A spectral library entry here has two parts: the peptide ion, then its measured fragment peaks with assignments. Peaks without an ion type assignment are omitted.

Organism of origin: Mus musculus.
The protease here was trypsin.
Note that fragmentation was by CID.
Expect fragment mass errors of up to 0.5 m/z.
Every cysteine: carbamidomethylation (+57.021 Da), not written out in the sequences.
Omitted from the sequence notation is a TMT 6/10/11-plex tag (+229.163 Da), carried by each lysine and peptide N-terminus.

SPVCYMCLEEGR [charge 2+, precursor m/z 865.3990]
(289.17,141) a1
(317.19,366) b1
(361.14,175) y3
(513.11,117) b3
(673.08,163) b4
(707.30,138) y11++
(763.23,123) y6
(836.04,169) b5
(856.45,913) prec-H2O++
(894.11,138) y7
(967.29,191) b6
(968.40,116) b6 isotope
(1057.15,202) y8
(1127.16,120) b7
(1217.20,237) y9
(1218.14,204) y9 isotope
(1240.37,118) b8
(1369.41,445) b9
(1413.34,1000) y11
(1414.40,275) y11 isotope
(1498.35,380) b10
Reliability: 99%